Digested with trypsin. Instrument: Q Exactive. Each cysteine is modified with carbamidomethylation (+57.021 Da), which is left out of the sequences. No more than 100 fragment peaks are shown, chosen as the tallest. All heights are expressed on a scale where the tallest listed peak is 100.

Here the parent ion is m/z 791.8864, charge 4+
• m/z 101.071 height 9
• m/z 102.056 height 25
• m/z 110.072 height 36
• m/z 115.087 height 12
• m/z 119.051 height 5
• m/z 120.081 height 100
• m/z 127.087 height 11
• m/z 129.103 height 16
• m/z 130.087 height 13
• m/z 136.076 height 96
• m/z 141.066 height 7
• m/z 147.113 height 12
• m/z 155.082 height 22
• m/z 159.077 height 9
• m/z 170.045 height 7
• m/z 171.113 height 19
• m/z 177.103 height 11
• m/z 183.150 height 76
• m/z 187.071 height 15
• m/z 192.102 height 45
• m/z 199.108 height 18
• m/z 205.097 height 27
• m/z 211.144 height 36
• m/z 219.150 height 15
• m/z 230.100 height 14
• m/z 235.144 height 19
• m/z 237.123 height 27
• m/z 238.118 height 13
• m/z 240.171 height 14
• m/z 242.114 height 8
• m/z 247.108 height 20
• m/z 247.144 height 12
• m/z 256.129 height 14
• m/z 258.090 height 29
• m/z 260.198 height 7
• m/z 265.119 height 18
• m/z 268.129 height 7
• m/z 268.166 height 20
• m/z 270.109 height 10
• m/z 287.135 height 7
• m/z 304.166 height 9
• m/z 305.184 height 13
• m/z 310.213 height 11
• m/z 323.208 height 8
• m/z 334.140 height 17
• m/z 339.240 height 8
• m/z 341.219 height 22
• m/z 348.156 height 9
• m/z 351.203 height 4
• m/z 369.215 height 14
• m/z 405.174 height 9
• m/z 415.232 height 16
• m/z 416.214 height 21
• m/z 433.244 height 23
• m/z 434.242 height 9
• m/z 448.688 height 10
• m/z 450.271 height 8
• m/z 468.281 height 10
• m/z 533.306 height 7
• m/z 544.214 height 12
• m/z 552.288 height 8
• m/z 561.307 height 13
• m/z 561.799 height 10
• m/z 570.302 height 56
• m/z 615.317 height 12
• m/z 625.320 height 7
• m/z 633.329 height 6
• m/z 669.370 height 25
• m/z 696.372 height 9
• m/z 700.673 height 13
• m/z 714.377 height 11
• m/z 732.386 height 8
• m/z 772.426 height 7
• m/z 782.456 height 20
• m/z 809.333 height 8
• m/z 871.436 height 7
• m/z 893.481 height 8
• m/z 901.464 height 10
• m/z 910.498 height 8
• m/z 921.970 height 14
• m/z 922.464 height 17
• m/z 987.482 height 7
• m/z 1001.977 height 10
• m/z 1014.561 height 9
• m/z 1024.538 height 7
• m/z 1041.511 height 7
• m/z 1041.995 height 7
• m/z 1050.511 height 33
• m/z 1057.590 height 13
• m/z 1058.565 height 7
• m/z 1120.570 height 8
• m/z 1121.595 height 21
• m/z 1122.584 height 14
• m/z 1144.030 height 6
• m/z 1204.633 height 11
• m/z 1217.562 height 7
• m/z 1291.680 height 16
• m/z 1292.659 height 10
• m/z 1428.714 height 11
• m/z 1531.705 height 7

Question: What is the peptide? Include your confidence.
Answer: YTTGPIVFGEPCTNAQHSFFQLVHQGTK
Estimated confidence: 0.99
Close rivals: none found

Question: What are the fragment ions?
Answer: 147.11 (y1+), 305.18 (y3+), 433.24 (y4+), 570.30 (y5+), 669.37 (y6+), 782.46 (y7+), 910.50 (y8+), 1057.59 (y9+), 1204.63 (y10+), 1291.68 (y11+), 1428.71 (y12+), 871.44 (y15++), 921.97 (y16++), 1001.98 (y17++), 1050.51 (y18++), 700.67 (y18+++), 265.12 (b2+), 633.33 (b6+), 732.39 (b7+), 129.10 (y1-H2O+), 130.09 (y1-NH3+), 415.23 (y4-H2O+), 416.21 (y4-NH3+), 552.29 (y5-H2O+), 893.48 (y8-NH3+), 1041.51 (y18-H2O++), 1042.00 (y18-NH3++), 247.11 (b2-H2O+), 348.16 (b3-H2O+), 405.17 (b4-H2O+), 615.32 (b6-H2O+), 714.38 (b7-H2O+), 237.12 (a2+), 127.09 (int(GP-CO)), 141.07 (int(TG-H2O)), 155.08 (int(GP)), 159.08 (int(TG)), 177.10 (int(FG-CO)), 183.15 (int(PI-CO)), 187.07 (int(GE)), 205.10 (int(FG)), 211.14 (int(PI)), 219.15 (int(VF-CO)), 238.12 (int(TGP-H2O)), 247.14 (int(VF)), 256.13 (int(TGP)), 258.09 (int(PC)), 268.17 (int(GPI)), 287.14 (int(TNA)), 304.17 (int(VFG)), 310.21 (int(PIV)), 334.14 (int(FGE)), 341.22 (int(QLV)), 369.22 (int(TGPI)), 101.07 (imm Q), 102.06 (imm E), 110.07 (imm H), 120.08 (imm F), 136.08 (imm Y), 922.46 (y16++ 13C)

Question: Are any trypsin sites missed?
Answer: None were missed.

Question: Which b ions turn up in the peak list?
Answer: b2, b6 and b7.

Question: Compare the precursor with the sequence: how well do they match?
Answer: Calculated m/z: 791.8869; error: -0.7 ppm.